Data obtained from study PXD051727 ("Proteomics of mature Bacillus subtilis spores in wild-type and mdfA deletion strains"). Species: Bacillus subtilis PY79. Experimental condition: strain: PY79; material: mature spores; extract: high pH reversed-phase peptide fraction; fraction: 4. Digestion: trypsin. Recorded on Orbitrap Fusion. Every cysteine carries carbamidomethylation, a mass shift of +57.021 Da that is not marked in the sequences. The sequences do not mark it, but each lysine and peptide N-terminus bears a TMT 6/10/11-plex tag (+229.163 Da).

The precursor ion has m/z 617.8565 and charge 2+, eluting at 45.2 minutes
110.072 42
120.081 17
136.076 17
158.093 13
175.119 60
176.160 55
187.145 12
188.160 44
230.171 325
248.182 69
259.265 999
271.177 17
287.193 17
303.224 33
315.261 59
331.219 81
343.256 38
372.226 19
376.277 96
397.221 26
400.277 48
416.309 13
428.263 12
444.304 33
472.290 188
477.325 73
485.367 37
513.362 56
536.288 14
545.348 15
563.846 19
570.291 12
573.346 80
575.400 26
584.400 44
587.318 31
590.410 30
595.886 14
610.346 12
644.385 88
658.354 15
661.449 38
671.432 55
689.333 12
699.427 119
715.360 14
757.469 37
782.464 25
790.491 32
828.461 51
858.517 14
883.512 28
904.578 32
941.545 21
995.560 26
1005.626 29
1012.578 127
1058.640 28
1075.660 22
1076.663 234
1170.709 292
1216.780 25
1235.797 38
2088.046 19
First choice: IGIAN[+0.9840]M[+15.9949]TIR [80%]
Neutral mass: 1233.698 Da
Assigned peaks: [(175.12, "y(1)"), (536.29, "y(4)"), (343.26, "b(1)"), (400.28, "b(2)"), (513.36, "b(3)"), (584.40, "b(4)"), (699.43, "b(5)"), (158.09, "y(1)-NH3"), (271.18, "y(2)-NH3"), (372.23, "y(3)-NH3"), (472.29, "y(4)-CH4SO"), (587.32, "y(5)-CH4SO"), (658.35, "y(6)-CH4SO"), (828.46, "y(8)-CH4SO"), (782.46, "b(6)-CH4SO"), (883.51, "b(7)-CH4SO"), (315.26, "a(1)"), (485.37, "a(3)"), (671.43, "a(5)"), (230.17, "tag ion")]